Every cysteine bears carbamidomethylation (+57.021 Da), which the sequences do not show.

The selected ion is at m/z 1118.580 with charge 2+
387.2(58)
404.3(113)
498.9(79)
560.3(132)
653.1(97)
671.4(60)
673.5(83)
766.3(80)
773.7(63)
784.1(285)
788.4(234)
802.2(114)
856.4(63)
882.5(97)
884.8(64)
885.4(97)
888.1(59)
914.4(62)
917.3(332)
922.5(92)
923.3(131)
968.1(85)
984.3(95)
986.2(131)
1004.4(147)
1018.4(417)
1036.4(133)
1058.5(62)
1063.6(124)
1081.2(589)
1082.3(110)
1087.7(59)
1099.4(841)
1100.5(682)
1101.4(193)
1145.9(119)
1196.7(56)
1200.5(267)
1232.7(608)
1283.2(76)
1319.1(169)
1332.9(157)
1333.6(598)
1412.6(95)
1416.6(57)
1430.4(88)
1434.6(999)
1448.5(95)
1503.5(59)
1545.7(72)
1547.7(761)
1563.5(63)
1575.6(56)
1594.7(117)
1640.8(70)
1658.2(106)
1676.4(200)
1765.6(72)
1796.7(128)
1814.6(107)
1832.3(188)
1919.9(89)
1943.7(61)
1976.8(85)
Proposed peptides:
- ATSDSQVLTTITTEDLGVSGLK: 99%
Calculated monoisotopic mass: 2235.1482 Da; Explained intensity: 66%; From protein: Mitochondrial outer membrane protein porin 4 (VDAC4, Q0JJV1); Observed mass: 2235.145 Da
Peak annotations:
ion	m/z
y4-NH3	387.2
y4	404.3
y6 or y11^2	560.3
b7-H2O	671.4
y7	673.5
b8-H2O	784.1
y8	788.4
b8	802.2
b9-H2O	885.4
y17^2	888.1
y9	917.3
y18-H2O^2	922.5
b10-H2O	986.2
b10	1004.4
y10	1018.4
b11-H2O	1099.4
b11-H2O M+1	1100.5
b12-H2O	1200.5
y12	1232.7
y13	1333.6
y14-H2O	1416.6
b14-H2O	1430.4
y14	1434.6
b14	1448.5
b15-H2O	1545.7
y15	1547.7
b15	1563.5
b18-H2O	1814.6
b19	1919.9
y19 or b20	1976.8

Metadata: The material is from Oryza sativa. Experimental condition: material: undifferentiated cultured cells; extract: tryptic digest; fraction: SCX fraction 2. Enzyme used for proteolysis: trypsin. The data come from LTQ Orbitrap. The fragment scans are low resolution (about ±0.5 m/z).